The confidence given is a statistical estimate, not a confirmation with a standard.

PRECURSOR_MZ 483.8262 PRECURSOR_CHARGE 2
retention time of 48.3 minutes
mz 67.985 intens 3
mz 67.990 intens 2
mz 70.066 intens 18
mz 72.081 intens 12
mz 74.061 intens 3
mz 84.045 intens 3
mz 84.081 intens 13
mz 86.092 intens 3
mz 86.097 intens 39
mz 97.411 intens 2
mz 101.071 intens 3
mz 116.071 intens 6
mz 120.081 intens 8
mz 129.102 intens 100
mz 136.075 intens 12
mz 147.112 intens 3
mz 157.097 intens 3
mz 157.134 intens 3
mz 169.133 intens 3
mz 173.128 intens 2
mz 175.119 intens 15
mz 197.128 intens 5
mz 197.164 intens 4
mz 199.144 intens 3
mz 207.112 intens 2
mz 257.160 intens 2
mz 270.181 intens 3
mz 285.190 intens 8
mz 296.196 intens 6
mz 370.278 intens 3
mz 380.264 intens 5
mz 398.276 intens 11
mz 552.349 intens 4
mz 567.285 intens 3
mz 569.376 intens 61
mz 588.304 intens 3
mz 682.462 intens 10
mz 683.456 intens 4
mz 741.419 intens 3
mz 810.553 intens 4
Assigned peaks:
m/z 175.119: y1 +R
m/z 569.376: y5
m/z 682.462: y6 +I
m/z 810.553: y7 +K
m/z 157.097: b2 +GV
m/z 285.190: b3 +K
m/z 398.276: b4 +I
m/z 257.160: y2-NH3
m/z 552.349: y5-NH3
m/z 380.264: b4-H2O
m/z 129.102: a2
m/z 370.278: a4
m/z 169.133: int(PV-CO)
m/z 197.128: int(PV)
m/z 199.144: int(VV)
m/z 296.196: int(PVV)
m/z 70.066: P immonium
m/z 72.081: V immonium
m/z 84.081: K-NH3 immonium
m/z 86.097: L/I immonium
Shortlist:
  GVKIPVVVR - 95%
Formula: C45H83N13O10; Monoisotopic mass: 965.6386 Da; Mass error: -0.8 ppm; Matched intensity: 81%; Backbone bonds with an ion: 4 of 8; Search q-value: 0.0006

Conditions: Cleavage enzyme: trypsin. Run on Q Exactive, fragmented with HCD.